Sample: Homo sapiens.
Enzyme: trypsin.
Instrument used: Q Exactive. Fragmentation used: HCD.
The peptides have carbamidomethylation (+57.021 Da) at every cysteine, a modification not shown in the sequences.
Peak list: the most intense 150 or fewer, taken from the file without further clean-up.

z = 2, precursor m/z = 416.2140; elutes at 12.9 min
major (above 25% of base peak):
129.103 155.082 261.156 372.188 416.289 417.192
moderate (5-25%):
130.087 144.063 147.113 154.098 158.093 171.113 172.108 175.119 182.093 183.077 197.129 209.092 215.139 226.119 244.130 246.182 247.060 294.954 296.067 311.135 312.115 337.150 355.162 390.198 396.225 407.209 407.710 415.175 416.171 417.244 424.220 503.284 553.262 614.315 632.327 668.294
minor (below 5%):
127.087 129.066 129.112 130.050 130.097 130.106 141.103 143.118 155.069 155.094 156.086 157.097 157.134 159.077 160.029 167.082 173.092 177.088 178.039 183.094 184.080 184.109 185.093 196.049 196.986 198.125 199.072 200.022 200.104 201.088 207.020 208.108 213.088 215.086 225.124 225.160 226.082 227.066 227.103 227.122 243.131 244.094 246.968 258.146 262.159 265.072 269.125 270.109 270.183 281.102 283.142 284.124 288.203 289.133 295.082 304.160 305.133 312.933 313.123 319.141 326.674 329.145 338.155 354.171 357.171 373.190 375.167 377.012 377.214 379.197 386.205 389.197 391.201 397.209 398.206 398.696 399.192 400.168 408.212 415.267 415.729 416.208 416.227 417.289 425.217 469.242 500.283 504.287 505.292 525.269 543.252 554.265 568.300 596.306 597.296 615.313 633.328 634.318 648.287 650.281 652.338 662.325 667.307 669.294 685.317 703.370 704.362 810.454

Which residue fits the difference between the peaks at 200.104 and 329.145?
The residue mass of glutamate (E) is 129.043, which matches the gap of 129.041.

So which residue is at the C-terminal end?
Lysine (K).

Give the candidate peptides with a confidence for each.
QAEIENK
Est. probability: 99%
Runners-up: none

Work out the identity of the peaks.
y1-H2O (129.103); y1-NH3 (130.087); y1 (147.113); a2 (172.108); internal AE-CO (173.092); b2-H2O (182.093); b2-NH3 (183.077); b2-H2O 13C (183.094); b2-NH3 13C (184.080); b2 (200.104); internal AE (201.088); internal EN-H2O (226.082); internal EN (244.094); y2-NH3 (244.130); y2 (261.156); y2 13C (262.159); b3-H2O (311.135); b3 (329.145); y3-H2O (372.188); y3-H2O 13C (373.190); y3 (390.198); y3 13C (391.201); parent-H2O 2+ (407.209); parent-H2O 2+ 13C (407.710); parent-H2O 2+ 13C2 (408.212); b4-H2O (424.220); y4 (503.284); y4 13C (504.287); y4 13C2 (505.292); b5-H2O (553.262); b5-H2O 13C (554.265); y5-H2O (614.315); y5 (632.327); y5 13C (633.328); b6-H2O (667.307); b6-NH3 (668.294); b6-NH3 13C (669.294); b6 (685.317); y6 (703.370)